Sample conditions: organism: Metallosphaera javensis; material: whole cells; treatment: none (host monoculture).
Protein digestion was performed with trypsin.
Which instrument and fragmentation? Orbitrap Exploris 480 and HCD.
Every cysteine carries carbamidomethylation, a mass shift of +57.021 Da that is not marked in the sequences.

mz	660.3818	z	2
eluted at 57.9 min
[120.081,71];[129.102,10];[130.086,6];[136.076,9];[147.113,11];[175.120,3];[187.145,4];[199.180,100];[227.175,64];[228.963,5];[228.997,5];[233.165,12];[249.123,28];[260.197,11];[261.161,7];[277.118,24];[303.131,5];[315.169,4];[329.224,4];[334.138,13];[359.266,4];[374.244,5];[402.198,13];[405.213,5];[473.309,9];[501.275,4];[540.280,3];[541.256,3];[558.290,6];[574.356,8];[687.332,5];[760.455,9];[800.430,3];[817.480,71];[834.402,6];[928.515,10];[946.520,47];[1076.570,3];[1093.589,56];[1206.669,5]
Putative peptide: LLFEGVSTNVIK
Confidence in the match: 99%
Molecular formula: C61H102N14O18 | Error: -0.5 ppm
Annotated peaks: 199.180 = a_2, 120.081 = immonium F, 817.480 = y_8, 227.175 = b_2, 1093.589 = y_10, 946.520 = y_9, 249.123 = internal FE-CO, 277.118 = internal FE, 334.138 = internal FEG, 402.198 = internal VSTN, 233.165 = internal LF-CO, 260.197 = y_2, 147.113 = y_1, 928.515 = y_9-H2O, 129.102 = y_1-H2O, 473.309 = y_4, 760.455 = y_7, 574.356 = y_5, 261.161 = internal LF, 130.086 = y_1-NH3, 1206.669 = y_11, 303.131 = internal STN, 374.244 = b_3, 359.266 = y_3, 315.169 = internal TNV, 1076.570 = y_10-NH3